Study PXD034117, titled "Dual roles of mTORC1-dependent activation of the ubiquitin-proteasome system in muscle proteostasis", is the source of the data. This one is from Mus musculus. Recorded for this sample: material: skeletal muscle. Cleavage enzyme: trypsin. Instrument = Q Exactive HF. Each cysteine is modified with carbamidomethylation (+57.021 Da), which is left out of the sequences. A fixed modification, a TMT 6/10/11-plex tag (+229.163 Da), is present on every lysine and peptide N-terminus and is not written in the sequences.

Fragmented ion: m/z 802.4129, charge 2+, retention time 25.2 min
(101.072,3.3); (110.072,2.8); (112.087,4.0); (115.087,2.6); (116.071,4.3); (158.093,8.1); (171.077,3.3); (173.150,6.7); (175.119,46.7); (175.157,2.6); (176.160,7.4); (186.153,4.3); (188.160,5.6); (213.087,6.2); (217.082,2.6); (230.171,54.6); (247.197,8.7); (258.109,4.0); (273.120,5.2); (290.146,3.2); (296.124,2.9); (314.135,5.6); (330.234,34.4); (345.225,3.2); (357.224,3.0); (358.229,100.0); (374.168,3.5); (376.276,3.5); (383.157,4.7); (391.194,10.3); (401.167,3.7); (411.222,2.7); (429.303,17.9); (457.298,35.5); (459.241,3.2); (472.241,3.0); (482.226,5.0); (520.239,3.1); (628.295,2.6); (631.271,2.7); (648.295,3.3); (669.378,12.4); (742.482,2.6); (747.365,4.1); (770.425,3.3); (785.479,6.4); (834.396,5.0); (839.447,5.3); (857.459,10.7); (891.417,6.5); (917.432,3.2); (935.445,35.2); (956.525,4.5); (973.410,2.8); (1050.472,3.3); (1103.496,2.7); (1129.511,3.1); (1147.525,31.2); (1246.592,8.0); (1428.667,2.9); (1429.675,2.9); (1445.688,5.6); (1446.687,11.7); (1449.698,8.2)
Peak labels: b1 358.229; whole tag 230.171; y1 175.119; b2 457.298; y8 935.445; a1 330.234; y10 1147.525; a2 429.303; b4 669.378; b6 857.459; y3 391.194; y1-NH3 158.093; y11 1246.592; PD internal 213.087; PDT internal 314.135; b6-H2O 839.447; y2-NH3 273.120; y7 834.396; b7 956.525; y6 747.365; Imm-R-NH3 112.087; QE internal 258.109; PDTS internal 401.167; y3-NH3 374.168; Imm-Q 101.072; b5 770.425; y9 1050.472; y5 648.295; y8-H2O 917.432; y2 290.146; y10-H2O 1129.511; y4 520.239; PDT-H2O internal 296.124; y5-NH3 631.271; DT internal 217.082; PDTSVQ internal 628.295
Top hit: QVPDTSVQETDR 99%
Modifications: only the fixed ones | Precursor error: +3.8 ppm | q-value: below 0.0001 | Protein match: ER membrane protein complex subunit 4 (Emc4, Q9CZX9) | Residues whose order the peaks leave open: none